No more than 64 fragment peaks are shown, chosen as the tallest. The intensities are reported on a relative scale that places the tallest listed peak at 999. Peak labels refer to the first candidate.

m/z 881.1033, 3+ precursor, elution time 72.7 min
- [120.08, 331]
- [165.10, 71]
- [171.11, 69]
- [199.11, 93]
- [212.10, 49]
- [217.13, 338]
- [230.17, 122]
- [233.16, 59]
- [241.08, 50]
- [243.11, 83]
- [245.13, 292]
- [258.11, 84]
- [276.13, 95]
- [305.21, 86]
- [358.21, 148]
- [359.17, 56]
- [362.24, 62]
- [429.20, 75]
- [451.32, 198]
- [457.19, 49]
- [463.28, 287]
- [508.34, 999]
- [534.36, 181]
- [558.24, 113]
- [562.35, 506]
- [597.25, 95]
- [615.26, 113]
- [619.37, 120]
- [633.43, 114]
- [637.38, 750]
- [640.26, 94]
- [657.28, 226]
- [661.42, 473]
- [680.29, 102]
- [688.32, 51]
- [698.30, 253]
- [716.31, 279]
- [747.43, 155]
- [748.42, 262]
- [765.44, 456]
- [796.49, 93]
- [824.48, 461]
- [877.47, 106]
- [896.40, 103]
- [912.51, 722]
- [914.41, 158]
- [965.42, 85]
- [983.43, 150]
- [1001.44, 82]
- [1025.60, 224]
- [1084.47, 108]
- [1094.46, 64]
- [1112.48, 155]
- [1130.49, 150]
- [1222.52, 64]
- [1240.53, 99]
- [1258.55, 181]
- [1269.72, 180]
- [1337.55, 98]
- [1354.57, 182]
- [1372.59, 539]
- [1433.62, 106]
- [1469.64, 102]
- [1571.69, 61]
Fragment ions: {"y(1)+": 451.32, "y(2)+": 508.34, "y(3)+": 637.38, "y(4)+": 765.44, "y(5)+": 912.51, "y(6)+": 1025.60, "y(8)+": 1269.72, "b(2)+": 199.11, "b(4)+": 429.20, "b(5)+": 558.24, "b(6)+": 615.26, "b(7)+": 716.31, "b(9)+": 914.41, "b(10)+": 1001.44, "b(11)+": 1130.49, "b(12)+": 1258.55, "b(13)+": 1372.59, "b(14)+": 1469.64, "y(3)-H2O+": 619.37, "y(4)-H2O+": 747.43, "y(4)-NH3+": 748.42, "b(6)-H2O+": 597.25, "b(7)-H2O+": 698.30, "b(9)-H2O+": 896.40, "b(10)-H2O+": 983.43, "b(11)-H2O+": 1112.48, "b(12)-H2O+": 1240.53, "b(13)-H2O+": 1354.57, "a(2)+": 171.11, "a(7)+": 688.32, "int(NP)": 212.10, "int(PF-CO)": 217.13, "int(QN)": 243.11, "int(PF)": 245.13, "int(EQ)": 258.11, "int(FQ)": 276.13, "int(PFL)": 358.21, "int(NPF)": 359.17, "int(PTEE)": 457.19, "int(PTSEQN)": 657.28, "immonium F": 120.08, "intact tag": 305.21}
Ranking: {"TPTEEGTPTSEQNPFLFQEGK(+304.21)": "98%"}
Elemental formula: C110[13C]7H178N26[15N]2O41 | Mass error: +0.0 ppm | Explained intensity: 73% | Bonds covered: 17 of 20 | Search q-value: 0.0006 | Precursor neutral mass: 2640.288 Da | Stretches of unproven order: T1-P2, T3-E4, P8-T9

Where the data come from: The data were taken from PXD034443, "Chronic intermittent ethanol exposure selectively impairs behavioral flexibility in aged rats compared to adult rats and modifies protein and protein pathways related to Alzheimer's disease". The sample comes from Rattus norvegicus. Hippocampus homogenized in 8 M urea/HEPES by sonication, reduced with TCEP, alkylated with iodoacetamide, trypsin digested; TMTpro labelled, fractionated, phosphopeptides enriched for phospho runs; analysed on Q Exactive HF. Sample details: material: hippocampus; time: young adult (8 weeks old at start); tmt mix: ethanol gavage and water gavage rats; fraction: 12. Proteins were cut into peptides with trypsin. Instrument used: Q Exactive HF.